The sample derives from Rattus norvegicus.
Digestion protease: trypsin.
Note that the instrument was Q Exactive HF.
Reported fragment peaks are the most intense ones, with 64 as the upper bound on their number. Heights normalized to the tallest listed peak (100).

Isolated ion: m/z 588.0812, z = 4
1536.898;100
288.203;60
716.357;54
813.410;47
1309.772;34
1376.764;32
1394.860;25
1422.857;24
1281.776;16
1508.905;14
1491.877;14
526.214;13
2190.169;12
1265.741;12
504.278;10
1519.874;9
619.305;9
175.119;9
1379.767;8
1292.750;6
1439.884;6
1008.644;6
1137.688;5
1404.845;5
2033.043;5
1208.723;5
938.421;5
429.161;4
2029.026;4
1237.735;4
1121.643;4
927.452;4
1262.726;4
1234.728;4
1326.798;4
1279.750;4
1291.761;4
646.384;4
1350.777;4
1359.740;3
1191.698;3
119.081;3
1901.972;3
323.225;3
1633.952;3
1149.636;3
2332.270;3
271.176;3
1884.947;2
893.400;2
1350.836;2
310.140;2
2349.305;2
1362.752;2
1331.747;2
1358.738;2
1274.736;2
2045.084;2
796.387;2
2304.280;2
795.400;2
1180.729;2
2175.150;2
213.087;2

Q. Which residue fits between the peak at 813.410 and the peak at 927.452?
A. It works out to 114.042, which fits asparagine (N) (residue mass 114.043).

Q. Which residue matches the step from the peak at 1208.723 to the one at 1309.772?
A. With a residue mass of 101.048, threonine (T) matches the gap of 101.049.

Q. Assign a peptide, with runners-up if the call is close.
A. (tmtpro)-K(tmtpro)RDEATLNPPDTDIR
Estimated confidence: almost certain, 99%

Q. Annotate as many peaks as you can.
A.
ion	m/z
b8	1536.898
y2	288.203
y6	716.357
y7	813.410
b6	1309.772
a7	1394.860
b7	1422.857
a6	1281.776
a8	1508.905
internal-PPDTD	526.214
y4	504.278
b8-17	1519.874
y5	619.305
y1	175.119
b6-17	1292.750
b3	1008.644
b4	1137.688
b7-18	1404.845
b5	1208.723
internal-PDTD	429.161
y8	927.452
b6-18	1291.761
b6-18^2	646.384
b5-17	1191.698
b9	1633.952
y2-17	271.176
internal-PPD	310.140
precursor	2349.305
b13-17	2045.084
y7-17	796.387
y7-18	795.400
a5	1180.729
internal-PD	213.087

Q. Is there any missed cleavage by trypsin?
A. missed=2; after K1 and R2.

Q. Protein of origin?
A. Neuroligin-2 (Nlgn2, Q62888), residues 158 to 172.